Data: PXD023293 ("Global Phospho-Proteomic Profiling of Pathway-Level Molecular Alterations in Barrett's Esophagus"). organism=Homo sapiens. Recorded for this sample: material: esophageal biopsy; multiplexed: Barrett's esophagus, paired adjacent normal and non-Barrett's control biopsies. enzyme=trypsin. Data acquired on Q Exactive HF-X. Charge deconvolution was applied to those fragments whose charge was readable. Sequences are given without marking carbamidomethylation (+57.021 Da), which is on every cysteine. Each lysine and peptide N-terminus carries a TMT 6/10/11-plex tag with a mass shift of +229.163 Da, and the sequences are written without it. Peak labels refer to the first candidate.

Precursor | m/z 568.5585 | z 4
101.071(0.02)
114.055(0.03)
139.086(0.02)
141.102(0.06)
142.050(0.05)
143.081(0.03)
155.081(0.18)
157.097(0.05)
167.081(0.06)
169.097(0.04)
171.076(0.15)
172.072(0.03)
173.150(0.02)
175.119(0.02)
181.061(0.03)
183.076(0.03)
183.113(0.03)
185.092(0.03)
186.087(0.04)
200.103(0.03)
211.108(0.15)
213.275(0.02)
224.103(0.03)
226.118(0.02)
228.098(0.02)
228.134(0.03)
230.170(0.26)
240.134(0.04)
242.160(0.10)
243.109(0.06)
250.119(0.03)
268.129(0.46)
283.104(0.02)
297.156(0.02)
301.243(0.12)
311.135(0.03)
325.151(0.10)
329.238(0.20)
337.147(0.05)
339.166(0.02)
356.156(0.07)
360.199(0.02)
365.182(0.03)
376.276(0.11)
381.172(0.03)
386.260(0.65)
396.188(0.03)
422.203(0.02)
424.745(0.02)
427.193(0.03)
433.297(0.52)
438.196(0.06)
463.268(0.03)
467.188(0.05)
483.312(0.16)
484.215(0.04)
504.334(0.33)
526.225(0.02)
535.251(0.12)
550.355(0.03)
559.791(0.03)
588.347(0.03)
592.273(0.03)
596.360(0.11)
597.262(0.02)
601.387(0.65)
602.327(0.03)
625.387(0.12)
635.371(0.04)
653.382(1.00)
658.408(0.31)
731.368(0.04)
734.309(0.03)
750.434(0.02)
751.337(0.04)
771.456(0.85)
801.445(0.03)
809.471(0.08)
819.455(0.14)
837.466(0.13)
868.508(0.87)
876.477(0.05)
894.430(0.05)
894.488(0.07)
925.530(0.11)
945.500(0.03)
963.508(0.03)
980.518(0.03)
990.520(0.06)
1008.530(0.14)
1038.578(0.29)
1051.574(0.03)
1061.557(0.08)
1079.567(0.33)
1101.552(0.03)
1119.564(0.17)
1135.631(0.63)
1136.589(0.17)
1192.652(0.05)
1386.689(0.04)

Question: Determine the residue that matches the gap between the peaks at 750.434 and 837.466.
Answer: The gap is 87.032, which matches serine (S), residue mass 87.032.

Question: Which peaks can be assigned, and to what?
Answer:
376.276 y1 +K
433.297 y2 +G
504.334 y3 +A
601.387 y4 +P
658.408 y5 +G
771.456 y6 +P[Oxidation]
868.508 y7 +P
925.530 y8 +G
463.268 y8++
1038.578 y9 +P[Oxidation]
1135.631 y10 +P
1192.652 y11 +G
329.238 b1 +V
386.260 b2 +G
483.312 b3 +P
596.360 b4 +P[Oxidation]
653.382 b5 +G
750.434 b6 +P
837.466 b7 +S
894.488 b8 +G
1008.530 b9 +N
1079.567 b10 +A
1136.589 b11 +G
635.371 b5-H2O
819.455 b7-H2O
876.477 b8-H2O
990.520 b9-H2O
1061.557 b10-H2O
1119.564 b11-NH3
1386.689 b14-NH3
301.243 a1
625.387 a5
809.471 a7
1051.574 a10
141.102 int(PA-CO)
143.081 int(P[Oxidation]G-CO)
155.081 int(GP)
157.097 int(PS-CO)
167.081 int(PS-H2O)
169.097 int(PA)
171.076 int(P[Oxidation]G)
172.072 int(GN)
183.113 int(PP[Oxidation]-CO)
185.092 int(PS)
186.087 int(NA)
211.108 int(PP[Oxidation])
226.118 int(AGP)
243.109 int(GNA)
268.129 int(GPP[Oxidation])
325.151 int(GPP[Oxidation]G)
339.166 int(AGPP[Oxidation])
356.156 int(PSGN)
365.182 int(PP[Oxidation]GP)
396.188 int(P[Oxidation]GPAG)
427.193 int(PSGNA)
438.196 int(P[Oxidation]GPP[Oxidation]G)
484.215 int(PSGNAG)
526.225 int(P[Oxidation]GPSGN)
535.251 int(PP[Oxidation]GPP[Oxidation]G)
230.170 tag ion

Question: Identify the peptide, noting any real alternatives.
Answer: VGPP[Oxidation]GPSGNAGPP[Oxidation]GPP[Oxidation]GPAGK
Assignment confidence: 90%
Other candidates: none found